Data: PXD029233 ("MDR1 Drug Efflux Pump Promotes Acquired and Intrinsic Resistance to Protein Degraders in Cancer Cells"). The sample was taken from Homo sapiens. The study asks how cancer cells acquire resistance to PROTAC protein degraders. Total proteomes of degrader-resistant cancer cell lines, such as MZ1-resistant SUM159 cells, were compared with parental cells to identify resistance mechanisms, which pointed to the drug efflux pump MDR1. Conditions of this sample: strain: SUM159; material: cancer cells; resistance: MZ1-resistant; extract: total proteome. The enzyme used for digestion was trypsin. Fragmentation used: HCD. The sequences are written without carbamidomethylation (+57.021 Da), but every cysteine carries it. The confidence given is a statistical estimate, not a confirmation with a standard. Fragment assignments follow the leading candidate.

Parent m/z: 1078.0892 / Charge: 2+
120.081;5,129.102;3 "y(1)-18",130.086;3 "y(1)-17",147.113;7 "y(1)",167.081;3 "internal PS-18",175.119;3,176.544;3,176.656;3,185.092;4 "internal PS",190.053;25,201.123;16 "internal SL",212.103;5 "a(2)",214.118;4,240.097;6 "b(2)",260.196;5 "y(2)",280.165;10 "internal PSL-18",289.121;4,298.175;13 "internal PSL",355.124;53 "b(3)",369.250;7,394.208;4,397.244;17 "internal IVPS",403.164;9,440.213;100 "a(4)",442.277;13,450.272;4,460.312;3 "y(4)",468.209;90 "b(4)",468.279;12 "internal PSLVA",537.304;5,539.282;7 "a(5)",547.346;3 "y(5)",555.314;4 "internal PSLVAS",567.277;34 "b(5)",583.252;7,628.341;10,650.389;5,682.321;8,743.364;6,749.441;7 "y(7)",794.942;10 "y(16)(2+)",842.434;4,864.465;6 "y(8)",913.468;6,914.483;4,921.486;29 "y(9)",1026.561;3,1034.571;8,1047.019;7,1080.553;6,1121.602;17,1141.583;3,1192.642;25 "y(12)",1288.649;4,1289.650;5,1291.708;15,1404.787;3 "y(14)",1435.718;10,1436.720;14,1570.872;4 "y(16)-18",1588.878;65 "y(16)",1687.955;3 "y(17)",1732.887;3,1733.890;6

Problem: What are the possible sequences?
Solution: [Gln->pyro-Glu]-QQDIVPSLVASIGDTTSSLLK [high]

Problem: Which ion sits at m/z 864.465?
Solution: Peak m/z 864.465 -> y(8): the last 8 residues (DTTSSLLK), charge 1+.

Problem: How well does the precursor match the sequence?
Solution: Error +10.1 ppm vs. calculated m/z 1078.0783.

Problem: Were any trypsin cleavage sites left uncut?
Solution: No.

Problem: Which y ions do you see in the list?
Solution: y1, y2, y4, y5, y7, y8, y9, y12, y14, y16 and y17.